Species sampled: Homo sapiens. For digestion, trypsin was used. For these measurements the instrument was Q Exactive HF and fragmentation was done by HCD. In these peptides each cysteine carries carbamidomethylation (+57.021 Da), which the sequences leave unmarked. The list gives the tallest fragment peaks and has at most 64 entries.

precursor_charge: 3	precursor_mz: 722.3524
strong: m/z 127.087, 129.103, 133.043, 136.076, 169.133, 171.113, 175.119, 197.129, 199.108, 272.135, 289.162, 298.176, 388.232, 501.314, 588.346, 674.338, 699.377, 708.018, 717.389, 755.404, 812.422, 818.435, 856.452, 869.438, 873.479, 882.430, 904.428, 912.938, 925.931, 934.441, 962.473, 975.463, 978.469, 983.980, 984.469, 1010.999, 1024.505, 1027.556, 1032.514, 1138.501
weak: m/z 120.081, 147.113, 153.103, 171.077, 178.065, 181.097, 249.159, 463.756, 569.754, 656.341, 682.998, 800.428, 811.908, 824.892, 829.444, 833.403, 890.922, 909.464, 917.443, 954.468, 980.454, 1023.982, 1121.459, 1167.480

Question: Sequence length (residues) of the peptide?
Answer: Length: 18 residues.

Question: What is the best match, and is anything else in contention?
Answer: TPVSDRVTK[Carbamyl]CCTESLVNR, high

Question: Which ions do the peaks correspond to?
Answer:
y1+ 175.12
y2+ 289.16
y3+ 388.23
y4+ 501.31
y5+ 588.35
y6+ 717.39
y7+ 818.44
y8+ 978.47
y9+ 1138.50
y9++ 569.75
y13++ 833.40
y14++ 890.92
y15++ 934.44
y16++ 983.98
y17++ 1032.51
b2+ 199.11
b3+ 298.18
b6+ 656.34
b7+ 755.40
b8+ 856.45
b9+ 1027.56
y2-NH3+ 272.14
y6-H2O+ 699.38
y7-H2O+ 800.43
y9-NH3+ 1121.46
y13-NH3++ 824.89
y15-NH3++ 925.93
y16-NH3++ 975.46
y17-NH3++ 1023.98
b2-H2O+ 181.10
a2+ 171.11
internal-PV-CO 169.13
internal-PV 197.13
immonium C(cam) 133.04